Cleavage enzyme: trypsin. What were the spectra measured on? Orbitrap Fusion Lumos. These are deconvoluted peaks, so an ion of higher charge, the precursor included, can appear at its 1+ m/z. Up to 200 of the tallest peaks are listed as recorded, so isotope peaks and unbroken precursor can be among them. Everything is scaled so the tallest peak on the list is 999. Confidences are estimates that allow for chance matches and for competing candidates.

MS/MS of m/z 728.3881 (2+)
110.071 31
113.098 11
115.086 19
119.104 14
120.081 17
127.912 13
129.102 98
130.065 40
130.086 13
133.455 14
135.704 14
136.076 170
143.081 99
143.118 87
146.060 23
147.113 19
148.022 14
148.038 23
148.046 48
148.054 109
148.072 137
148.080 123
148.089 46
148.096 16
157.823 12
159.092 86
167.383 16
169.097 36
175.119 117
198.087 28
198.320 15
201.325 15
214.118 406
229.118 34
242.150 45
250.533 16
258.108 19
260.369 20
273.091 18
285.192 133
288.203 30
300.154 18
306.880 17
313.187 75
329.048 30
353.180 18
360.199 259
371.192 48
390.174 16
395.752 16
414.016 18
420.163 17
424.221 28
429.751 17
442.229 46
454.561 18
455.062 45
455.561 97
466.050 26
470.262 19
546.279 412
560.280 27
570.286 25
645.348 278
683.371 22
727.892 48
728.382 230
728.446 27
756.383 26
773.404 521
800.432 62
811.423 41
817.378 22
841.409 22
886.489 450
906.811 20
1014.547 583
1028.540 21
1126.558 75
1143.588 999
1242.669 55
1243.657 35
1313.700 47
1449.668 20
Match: AAAVEQLQVWGQR (confident, 99%)
Modifications: none; Elemental formula: C64H102N20O19; Matched intensity: 70%
Ion assignments: 1143.59 -> y9, 1014.55 -> y8, 773.40 -> y6, 886.49 -> y7, 546.28 -> y4, 214.12 -> b3, 645.35 -> y5, 360.20 -> y3, 285.19 -> a4, 175.12 -> y1, 143.08 -> b2, 159.09 -> immonium W, 1126.56 -> y9-17, 313.19 -> b4, 1242.67 -> y10, 371.19 -> int(EQL), 1313.70 -> y11, 442.23 -> b5, 242.15 -> int(QL), 811.42 -> b8, 229.12 -> int(VE), 424.22 -> b5-18, 756.38 -> y6-17, 570.29 -> b6, 683.37 -> b7, 470.26 -> int(VEQL), 115.09 -> a2, 258.11 -> int(EQ), 300.15 -> int(AVE), 353.18 -> int(EQL-18)